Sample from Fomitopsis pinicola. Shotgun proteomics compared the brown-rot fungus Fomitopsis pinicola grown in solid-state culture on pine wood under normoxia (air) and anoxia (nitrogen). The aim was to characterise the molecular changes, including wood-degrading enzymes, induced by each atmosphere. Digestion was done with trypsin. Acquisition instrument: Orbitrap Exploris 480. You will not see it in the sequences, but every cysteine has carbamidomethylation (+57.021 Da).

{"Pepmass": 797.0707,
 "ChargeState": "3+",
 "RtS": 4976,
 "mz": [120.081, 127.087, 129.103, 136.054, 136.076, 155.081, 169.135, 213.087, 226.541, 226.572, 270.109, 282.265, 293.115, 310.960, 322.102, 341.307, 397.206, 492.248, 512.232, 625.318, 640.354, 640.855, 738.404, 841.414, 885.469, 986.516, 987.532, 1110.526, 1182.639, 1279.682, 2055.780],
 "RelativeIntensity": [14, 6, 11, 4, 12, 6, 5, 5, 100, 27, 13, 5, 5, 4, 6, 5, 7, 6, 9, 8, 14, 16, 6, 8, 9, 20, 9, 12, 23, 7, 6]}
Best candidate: FSKEYVSPDGPPVTFLLDYSK, probability 0.99
Modified residues: none; Formula: C113H165N23O34; Theoretical neutral mass: 2388.1889 Da; Cleavages seen: 10 of 20; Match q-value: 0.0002; Source protein: Glucose-6-phosphate isomerase (FOMPIDRAFT_1033695, S8F3E9); Measured neutral mass: 2388.190 Da
Peak identities: 1182.639 [y10] | 986.516 [y8] | 640.855 [y11²⁺ 13C] | 120.081 [imm. F] | 640.354 [y11²⁺] | 270.109 [internal PDG] | 1110.526 [b10] | 136.076 [imm. Y] | 129.103 [y1-H2O] | 885.469 [y7] | 512.232 [y4] | 625.318 [y5] | 841.414 [b7] | 397.206 [y3] | 1279.682 [y11] | 127.087 [internal GP-CO] | 492.248 [b4] | 738.404 [y6] | 155.081 [internal GP] | 213.087 [internal PD] | 293.115 [internal EY]